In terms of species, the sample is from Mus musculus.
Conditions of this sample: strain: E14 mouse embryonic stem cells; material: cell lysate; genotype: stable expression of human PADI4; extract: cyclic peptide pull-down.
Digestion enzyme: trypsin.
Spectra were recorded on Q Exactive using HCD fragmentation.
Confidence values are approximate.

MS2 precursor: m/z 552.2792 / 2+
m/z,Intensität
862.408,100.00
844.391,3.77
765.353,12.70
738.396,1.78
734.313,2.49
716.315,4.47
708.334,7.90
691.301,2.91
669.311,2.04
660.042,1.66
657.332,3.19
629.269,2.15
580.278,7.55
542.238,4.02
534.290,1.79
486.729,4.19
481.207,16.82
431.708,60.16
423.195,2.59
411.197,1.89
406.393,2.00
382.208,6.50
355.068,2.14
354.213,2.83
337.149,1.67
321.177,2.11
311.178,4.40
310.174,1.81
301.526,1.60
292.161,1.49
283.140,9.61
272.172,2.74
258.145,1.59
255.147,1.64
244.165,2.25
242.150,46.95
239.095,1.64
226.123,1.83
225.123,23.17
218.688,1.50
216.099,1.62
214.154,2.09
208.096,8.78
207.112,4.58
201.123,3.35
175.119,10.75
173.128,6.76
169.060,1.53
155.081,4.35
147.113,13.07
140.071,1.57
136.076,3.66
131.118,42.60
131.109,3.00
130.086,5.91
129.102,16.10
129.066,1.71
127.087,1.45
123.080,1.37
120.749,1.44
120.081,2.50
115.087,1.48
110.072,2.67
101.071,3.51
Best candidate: LQPGQVC[+57.0215]SSK (0.99)
Calculated mass: 1102.5441 Da
Share of listed intensity explained: 71%
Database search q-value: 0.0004
From protein: Histone-lysine N-methyltransferase, H3 lysine-36 specific (Nsd1, E9QAE4)
Position in protein: 609-618
Organism: Mus musculus
Neutral mass: 1102.544 Da
Residues the ladder does not order: L1-Q2
Explained peaks:
m/z 101.07: Q immonium
m/z 127.09: internal PG-CO
m/z 129.10: y1-H2O
m/z 130.09: y1-NH3
m/z 147.11: y1
m/z 155.08: internal PG
m/z 214.15: a2
m/z 225.12: b2-NH3
m/z 242.15: b2
m/z 283.14: internal QPG
m/z 321.18: y3
m/z 382.21: internal PGQV
m/z 411.20: internal QPGQ
m/z 423.20: y8-NH3^2
m/z 431.71: y8^2
m/z 481.21: y4
m/z 486.73: y9-H2O^2
m/z 542.24: internal PGQVC[+57.0215]
m/z 580.28: y5
m/z 629.27: internal PGQVC[+57.0215]S
m/z 691.30: y6-NH3
m/z 708.33: y6
m/z 765.35: y7
m/z 844.39: y8-H2O
m/z 862.41: y8